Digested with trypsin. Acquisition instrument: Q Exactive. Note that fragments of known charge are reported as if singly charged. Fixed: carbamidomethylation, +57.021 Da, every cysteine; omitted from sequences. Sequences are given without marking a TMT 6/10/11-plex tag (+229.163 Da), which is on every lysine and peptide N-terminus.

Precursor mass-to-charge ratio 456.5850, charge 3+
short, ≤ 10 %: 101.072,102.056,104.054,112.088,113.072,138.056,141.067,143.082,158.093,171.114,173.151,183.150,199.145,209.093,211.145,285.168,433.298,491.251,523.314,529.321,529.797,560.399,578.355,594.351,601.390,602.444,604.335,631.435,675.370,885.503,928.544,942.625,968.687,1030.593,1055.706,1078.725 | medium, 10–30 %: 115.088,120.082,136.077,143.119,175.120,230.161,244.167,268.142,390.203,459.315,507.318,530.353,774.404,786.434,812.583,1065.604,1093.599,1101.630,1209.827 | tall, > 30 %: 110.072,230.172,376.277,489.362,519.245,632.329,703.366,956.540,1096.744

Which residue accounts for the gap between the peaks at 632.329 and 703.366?
Spacing 71.037 -> alanine (A), residue mass 71.037.

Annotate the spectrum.
Imm-E 102.056 | Imm-M 104.054 | intact tag 230.172 | y1 376.277 | b1 390.203 | y2-CH4SO 459.315 | a2 491.251 | b2 519.245 | y2 523.314 | y3-CH4SO 530.353 | y3 594.351 | y4-CH4SO 601.390 | a3 604.335 | b3 632.329 | a4 675.370 | b4 703.366 | b5 774.404

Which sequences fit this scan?
CELAAAM[+15.9949]K
Certainty: 99%
Close rivals: -

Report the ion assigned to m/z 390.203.
Ion b1 is the peak at m/z 390.203: the first residue (C), charge 1+.